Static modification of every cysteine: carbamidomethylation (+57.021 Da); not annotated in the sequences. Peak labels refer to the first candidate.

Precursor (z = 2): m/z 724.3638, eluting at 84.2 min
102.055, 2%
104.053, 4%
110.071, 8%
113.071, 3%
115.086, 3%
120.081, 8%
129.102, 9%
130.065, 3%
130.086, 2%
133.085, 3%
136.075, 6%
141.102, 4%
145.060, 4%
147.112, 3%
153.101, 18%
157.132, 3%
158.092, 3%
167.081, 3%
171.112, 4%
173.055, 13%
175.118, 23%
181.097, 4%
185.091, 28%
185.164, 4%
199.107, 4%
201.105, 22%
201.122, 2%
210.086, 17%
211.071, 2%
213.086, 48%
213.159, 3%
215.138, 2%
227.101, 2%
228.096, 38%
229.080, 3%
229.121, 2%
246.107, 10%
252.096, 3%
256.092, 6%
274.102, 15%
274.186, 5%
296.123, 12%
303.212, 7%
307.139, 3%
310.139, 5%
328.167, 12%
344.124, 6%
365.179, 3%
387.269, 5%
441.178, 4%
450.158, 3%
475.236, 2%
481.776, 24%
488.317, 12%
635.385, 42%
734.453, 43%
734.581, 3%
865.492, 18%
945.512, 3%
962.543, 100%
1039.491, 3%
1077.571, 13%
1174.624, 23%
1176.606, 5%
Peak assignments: 175.12 [y1], 274.19 [y2], 387.27 [y3], 488.32 [y4], 635.39 [y5], 734.45 [y6], 865.49 [y7], 962.54 [y8], 481.78 [y8^2], 1077.57 [y9], 1174.62 [y10], 173.06 [b2], 274.10 [b3], 158.09 [y1-17], 945.51 [y8-17], 256.09 [b3-18], 145.06 [a2], 246.11 [a3], 171.11 [TP-28 internal], 181.10 [TP-18 internal], 185.09 [PD-28 internal], 185.16 [LV-28 internal], 199.11 [TP internal], 213.09 [PD internal], 213.16 [LV internal], 215.14 [TL internal], 310.14 [PDP internal], 328.17 [PMV internal], 344.12 [DPM internal], 441.18 [PDPM internal], 475.24 [PMVF internal], 104.05 [Imm-M], 120.08 [Imm-F]
Proposed peptides:
1. DGTPDPMVFTLVR (99%)
Chemical formula: C64H102N16O20S
Monoisotopic mass: 1446.7177 Da
Intensity explained: 72%
Backbone bonds with an ion: 11 of 12
Source protein: Carboxy-terminal-processing protease (ctpA, A0A0K2GG72)
Residues whose order the peaks leave open: D1-G2

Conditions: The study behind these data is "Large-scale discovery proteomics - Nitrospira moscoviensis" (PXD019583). The sample under study is from Nitrospira moscoviensis. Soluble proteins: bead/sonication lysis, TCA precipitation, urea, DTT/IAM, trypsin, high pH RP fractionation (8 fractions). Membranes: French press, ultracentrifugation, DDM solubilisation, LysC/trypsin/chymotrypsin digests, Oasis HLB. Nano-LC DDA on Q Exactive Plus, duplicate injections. The sample: run type: fraction series; strain: M-1; genome: NZ_CP011801.1; material: cells; medium: NOB mineral salts medium with nitrite; setting: membrane bioreactor, steady state; extract: soluble protein fraction, high pH reversed-phase fractionated; fraction: high pH fraction 6. Digestion protease: trypsin.